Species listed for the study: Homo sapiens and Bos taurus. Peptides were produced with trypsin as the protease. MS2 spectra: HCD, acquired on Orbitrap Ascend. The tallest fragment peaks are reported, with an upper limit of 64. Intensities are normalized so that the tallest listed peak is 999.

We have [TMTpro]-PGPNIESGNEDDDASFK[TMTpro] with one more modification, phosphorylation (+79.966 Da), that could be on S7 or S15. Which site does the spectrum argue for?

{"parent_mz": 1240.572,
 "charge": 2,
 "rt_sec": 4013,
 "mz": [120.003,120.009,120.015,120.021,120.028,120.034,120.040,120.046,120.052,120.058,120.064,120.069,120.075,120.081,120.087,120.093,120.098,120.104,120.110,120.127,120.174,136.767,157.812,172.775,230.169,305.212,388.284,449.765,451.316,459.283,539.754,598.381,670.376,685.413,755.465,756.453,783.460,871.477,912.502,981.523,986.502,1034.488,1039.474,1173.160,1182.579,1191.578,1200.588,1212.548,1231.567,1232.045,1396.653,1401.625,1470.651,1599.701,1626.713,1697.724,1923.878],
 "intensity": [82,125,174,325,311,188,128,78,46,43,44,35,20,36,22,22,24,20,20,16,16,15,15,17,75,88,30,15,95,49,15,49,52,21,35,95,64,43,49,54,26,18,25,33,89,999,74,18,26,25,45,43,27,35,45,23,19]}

Site assignment: S7 ([TMTpro]-PGPNIES[Phospho]GNEDDDASFK[TMTpro]). Compatible with y4 at 756.453, y5 at 871.477 and y10 at 1401.625: S7. Not compatible: S15.

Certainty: 0.99
Peaks accounted for: 451.316 = y1 | 598.381 = y2 | 685.413 = y3 | 756.453 = y4 | 871.477 = y5 | 986.502 = y6 | 1401.625 = y10 | 459.283 = b2 | 670.376 = b4 | 783.460 = b5 | 912.502 = b6 | 1212.548 = y8-H2O | 1470.651 = y11-H3PO4 | 1599.701 = y12-H3PO4 | 1923.878 = y15-H3PO4 | 981.523 = b7-H3PO4 | 1396.653 = b11-H3PO4 | 1626.713 = b13-H3PO4 | 1697.724 = b14-H3PO4 | 755.465 = a5 | 1191.578 = prec-H3PO4^2 | 1231.567 = prec-H2O^2 | 1232.045 = prec-NH3^2 | 120.081 = Imm-F | 305.212 = whole tag